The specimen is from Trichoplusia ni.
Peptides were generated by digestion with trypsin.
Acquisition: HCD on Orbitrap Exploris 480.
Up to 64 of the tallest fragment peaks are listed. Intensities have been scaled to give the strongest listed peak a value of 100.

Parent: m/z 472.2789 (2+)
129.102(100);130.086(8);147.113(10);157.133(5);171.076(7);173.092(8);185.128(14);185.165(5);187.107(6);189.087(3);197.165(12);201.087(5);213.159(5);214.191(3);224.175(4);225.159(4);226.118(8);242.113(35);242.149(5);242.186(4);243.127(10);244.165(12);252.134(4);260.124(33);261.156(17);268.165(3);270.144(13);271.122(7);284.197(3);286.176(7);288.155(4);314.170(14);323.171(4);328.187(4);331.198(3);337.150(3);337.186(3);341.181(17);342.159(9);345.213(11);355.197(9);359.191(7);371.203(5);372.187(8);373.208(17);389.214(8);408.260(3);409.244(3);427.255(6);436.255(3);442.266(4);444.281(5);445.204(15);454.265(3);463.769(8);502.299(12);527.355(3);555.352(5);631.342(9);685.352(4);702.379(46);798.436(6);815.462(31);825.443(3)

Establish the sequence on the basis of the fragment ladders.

Neutral precursor mass: 942.543 Da, from m/z 472.2789 at charge 2+.

Reading the y ions from the C-terminus, with water plus a proton (19.018) as the start:
y1 147.113: +128.095 = K
y2 261.156: +114.043 = N
y3 389.214: +128.058 = Q
y4 502.299: +113.085 = L/I
y5 631.342: +129.043 = E
y6 702.379: +71.037 = A
y7 815.462: +113.083 = L/I
The gap from the last y ion to the whole peptide (MH+) is 128.09, which corresponds to K

b ions: N-terminus first, starting mass one proton (1.007):
b2 242.186: +241.179 = maybe K + L/I; order not shown
b4 442.266: +200.080 = maybe A + E; order not shown
b5 555.352: +113.086 = L/I
Difference between MH+ less water and the last b ion: 370.19 = a stretch that the mass alone does not identify

Record: peptide KLAEIQNK, matched; mass 942.550 Da, calculated. Caveat: nothing in these steps tells L from I.

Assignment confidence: 0.90
Fragment matches:
| m/z | ion |
|---|---|
| 129.102 | y1-H2O |
| 130.086 | y1-NH3 |
| 147.113 | y1 |
| 214.191 | a2 |
| 224.175 | b2-H2O |
| 225.159 | b2-NH3 |
| 242.186 | b2 |
| 261.156 | y2 |
| 314.170 | internal-LAE |
| 371.203 | y3-H2O |
| 372.187 | y3-NH3 |
| 389.214 | y3 |
| 427.255 | internal-LAEI |
| 442.266 | b4 |
| 463.769 | p-NH3²⁺ |
| 502.299 | y4 |
| 527.355 | a5 |
| 555.352 | b5 |
| 631.342 | y5 |
| 685.352 | y6-NH3 |
| 702.379 | y6 |
| 798.436 | y7-NH3 |
| 815.462 | y7 |